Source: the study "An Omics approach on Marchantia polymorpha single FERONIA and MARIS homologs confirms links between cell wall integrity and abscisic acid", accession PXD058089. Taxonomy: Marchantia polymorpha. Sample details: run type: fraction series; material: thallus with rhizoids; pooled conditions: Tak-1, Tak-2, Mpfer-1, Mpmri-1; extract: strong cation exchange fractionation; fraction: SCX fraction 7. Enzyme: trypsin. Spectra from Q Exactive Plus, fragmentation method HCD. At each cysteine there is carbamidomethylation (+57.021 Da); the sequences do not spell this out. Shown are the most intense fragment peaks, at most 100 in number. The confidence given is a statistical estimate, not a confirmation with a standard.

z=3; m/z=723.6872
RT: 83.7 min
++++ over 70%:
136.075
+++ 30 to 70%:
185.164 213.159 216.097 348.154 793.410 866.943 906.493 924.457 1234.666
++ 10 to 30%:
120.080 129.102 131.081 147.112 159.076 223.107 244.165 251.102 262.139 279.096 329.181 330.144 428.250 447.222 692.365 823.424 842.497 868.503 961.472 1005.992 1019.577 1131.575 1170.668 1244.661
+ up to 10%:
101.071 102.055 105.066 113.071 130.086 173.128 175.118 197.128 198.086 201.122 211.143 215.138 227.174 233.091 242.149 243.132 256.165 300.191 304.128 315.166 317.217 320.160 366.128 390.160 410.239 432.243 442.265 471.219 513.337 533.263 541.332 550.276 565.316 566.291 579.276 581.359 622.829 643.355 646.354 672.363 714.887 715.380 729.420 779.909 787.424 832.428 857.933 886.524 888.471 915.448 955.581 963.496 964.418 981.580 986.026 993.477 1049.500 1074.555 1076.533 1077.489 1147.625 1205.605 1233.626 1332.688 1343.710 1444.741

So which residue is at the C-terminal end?
That is lysine (K).

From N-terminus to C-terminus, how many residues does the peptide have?
The peptide has 19 residues.

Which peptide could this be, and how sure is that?
ASYDSSNTVLGLEWIRDDK [almost certain, 99%]

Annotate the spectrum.
imm E (102.06); y1-H2O (129.10); y1-NH3 (130.09); a2 (131.08); imm Y (136.08); y1 (147.11); b2 (159.08); y2 (262.14); b3-H2O (304.13); y5-NH3^2+ (315.17); internal SYD (366.13); internal SSNT (390.16); internal NTVL (428.25); y4 (533.26); y9^2+ (566.29); y10^2+ (622.83); y5 (646.35); y11^2+ (672.36); y13^2+ (779.91); y14^2+ (823.42); y6 (832.43); y15-H2O^2+ (857.93); y15^2+ (866.94); y16-H2O^2+ (915.45); y16^2+ (924.46); y7 (961.47); y17^2+ (1005.99); y18^2+ (1049.50); y8 (1074.56); b11-H2O (1077.49); y9 (1131.58); y10 (1244.66); y11 (1343.71)